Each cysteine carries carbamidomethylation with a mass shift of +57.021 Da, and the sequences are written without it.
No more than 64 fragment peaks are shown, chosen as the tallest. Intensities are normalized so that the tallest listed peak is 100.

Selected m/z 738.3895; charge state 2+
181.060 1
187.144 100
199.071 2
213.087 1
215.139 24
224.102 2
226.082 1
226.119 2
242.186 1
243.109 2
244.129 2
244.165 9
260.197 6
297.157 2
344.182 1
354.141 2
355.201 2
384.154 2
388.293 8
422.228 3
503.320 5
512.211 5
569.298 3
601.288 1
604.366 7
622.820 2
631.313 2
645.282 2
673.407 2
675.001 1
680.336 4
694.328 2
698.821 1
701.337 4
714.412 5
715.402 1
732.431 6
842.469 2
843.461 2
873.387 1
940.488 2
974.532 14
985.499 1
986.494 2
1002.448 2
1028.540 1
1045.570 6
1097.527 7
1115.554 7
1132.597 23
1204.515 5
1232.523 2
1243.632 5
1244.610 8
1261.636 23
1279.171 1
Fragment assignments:
187.144 → a2+
215.139 → b2+
242.186 → y2-H2O+
243.109 → internal NQ
244.129 → internal DK
260.197 → y2+
344.182 → b3+
388.293 → y3+
422.228 → y7-NH3++
503.320 → y4+
604.366 → y5+
714.412 → y6-H2O+
715.402 → y6-NH3+
732.431 → y6+
842.469 → y7-H2O+
843.461 → y7-NH3+
974.532 → y8+
1028.540 → y9-NH3+
1045.570 → y9+
1132.597 → y10+
1243.632 → y11-H2O+
1244.610 → y11-NH3+
1261.636 → y11+
Matches:
1. TIESANQQTDKLK 99%
Chemical formula: C61H106N18O24
Calculated monoisotopic mass: 1474.7627 Da
Matched intensity: 76%
Cleavages seen: 9 of 12
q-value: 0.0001
From protein: Signal recognition particle subunit SRP72 (SRP72, O76094)
Position in protein: 100-112
Precursor neutral mass: 1474.764 Da
Stretches of unproven order: T1-I2, N6-Q7, L12-K13

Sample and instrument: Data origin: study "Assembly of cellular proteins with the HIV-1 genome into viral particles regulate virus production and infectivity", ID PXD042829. Sample organism: Homo sapiens. Experimental condition: strain: SupT1; material: Flag immunoprecipitate from cell lysate. The enzyme used for digestion was trypsin. These spectra were measured on Q Exactive. Multiply charged fragments may be listed at their singly charged m/z, since the data were charge-deconvoluted.